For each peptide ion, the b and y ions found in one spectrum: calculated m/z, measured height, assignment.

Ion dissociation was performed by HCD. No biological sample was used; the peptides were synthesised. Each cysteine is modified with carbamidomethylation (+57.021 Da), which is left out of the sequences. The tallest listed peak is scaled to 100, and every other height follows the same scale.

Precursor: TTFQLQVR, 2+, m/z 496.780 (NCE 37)
175.119	16	y1
203.103	23	b2
258.169	1	y4++
274.187	13	y2
402.246	27	y3
515.330	85	y4
643.389	80	y5
790.457	100	y6
891.505	8	y7

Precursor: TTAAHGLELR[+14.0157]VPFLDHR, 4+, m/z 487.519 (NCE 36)
156.593	2	y2++
175.119	16	y1
203.103	6	b2
214.106	2	y3++
274.140	1	b3
312.178	100	y2
392.709	2	y6++
427.205	9	y3
532.796	7	b10++
534.967	15	y13+++
540.289	6	y4
558.646	3	y14+++
582.330	6	b11++
583.843	9	y9++
616.008	2	y16+++
630.857	2	b12++
648.365	4	y10++
687.357	3	y5
704.391	3	b13++
704.907	6	y11++
733.417	30	y12++
784.410	8	y6
801.947	4	y13++
837.465	2	y14++
883.478	2	y7

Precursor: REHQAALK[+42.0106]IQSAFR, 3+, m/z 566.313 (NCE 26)
175.119	5	y1
276.138	18	b4++
304.661	2	y5++
311.656	34	b5++
322.187	4	y2
347.175	56	b6++
393.224	7	y3
403.717	12	b7++
423.210	8	b3
446.256	9	y7++
480.257	45	y4
488.770	100	b8++
502.798	10	y8++
545.312	20	b9++
551.268	4	b4
608.315	61	y5
609.341	16	b10++
622.306	6	b5
693.343	19	b6
721.399	65	y6
806.427	21	b7
891.505	30	y7
976.532	16	b8
1004.589	14	y8
1075.626	9	y9
1089.616	6	b9

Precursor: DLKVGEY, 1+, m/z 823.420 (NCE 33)
182.081	7	y1
229.118	10	b2
311.124	2	y2
357.213	30	b3
368.145	3	y3
456.282	100	b4
467.214	5	y4
513.303	24	b5
595.309	33	y5
642.346	17	b6
708.393	10	y6

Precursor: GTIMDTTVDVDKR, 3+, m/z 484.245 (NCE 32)
159.076	34	b2
175.119	47	y1
303.214	72	y2
316.672	9	y5++
366.206	10	y6++
416.730	21	y7++
418.241	16	y3
467.254	38	y8++
517.309	35	y4
524.767	47	y9++
590.287	63	y10++
632.336	100	y5
646.829	10	y11++
731.405	58	y6
832.452	43	y7
933.500	23	y8
1048.527	39	y9
1179.567	5	y10

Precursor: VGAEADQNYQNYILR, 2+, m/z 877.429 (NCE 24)
157.097	15	b2
175.119	59	y1
228.134	29	b3
288.203	81	y2
357.177	49	b4
401.287	63	y3
428.214	31	b5
543.241	45	b6
564.350	45	y4
606.312	3	y9++
663.826	5	y10++
671.299	24	b7
678.393	72	y5
699.344	7	y11++
763.865	16	y12++
785.342	16	b8
799.384	17	y13++
806.452	98	y6
827.895	15	y14++
948.406	17	b9
969.515	82	y7
1076.464	10	b10
1083.558	95	y8
1190.507	9	b11
1211.617	66	y9
1326.644	100	y10
1353.571	13	b12
1397.681	73	y11
1466.655	11	b13
1526.723	9	y12
1579.739	7	b14
1597.760	1	y13
1654.782	2	y14

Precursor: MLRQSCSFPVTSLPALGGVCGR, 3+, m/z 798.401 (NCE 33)
175.119	7	y1
201.120	3	b3++
232.140	1	y2
245.132	1	b2
392.171	2	y3
401.233	2	b3
443.732	7	y9++
505.731	5	b8++
548.261	5	y5
554.257	5	b9++
603.792	2	b10++
605.282	21	y6
616.324	3	b5
654.315	2	b11++
697.831	2	b12++
718.366	13	y7
776.354	2	b6
789.404	10	y8
863.386	6	b7
886.456	100	y9
951.982	1	b18++
999.540	4	y10
1010.455	35	b8
1081.531	2	b20++
1086.572	6	y11
1187.620	7	y12
1206.576	3	b10
1383.741	2	y14
1394.656	3	b12
1507.740	5	b13

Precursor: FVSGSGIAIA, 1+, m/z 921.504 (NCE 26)
203.139	4	y2
247.144	6	b2
274.176	2	y3
334.176	6	b3
391.198	6	b4
478.230	11	b5
535.251	31	b6
648.335	55	b7
675.367	8	y8
719.372	100	b8
832.456	42	b9

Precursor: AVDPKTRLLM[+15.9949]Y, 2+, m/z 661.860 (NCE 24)
171.113	4	b2
286.140	6	b3
329.117	5	y2
497.806	2	b9++
519.294	100	y8++
571.324	14	b10++
576.808	21	y9++
626.342	2	y10++
711.386	1	y5
812.433	4	y6
881.520	2	b8
994.604	4	b9
1037.581	8	y8
1152.608	3	y9

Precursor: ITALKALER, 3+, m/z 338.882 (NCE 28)
175.119	14	y1
215.139	7	b2
286.176	4	b3
304.162	7	y2
308.692	30	y5++
365.235	32	y6++
400.753	39	y7++
417.246	21	y3
451.277	95	y8++
488.283	100	y4
598.392	1	b6
616.378	77	y5
729.462	32	y6
800.499	2	y7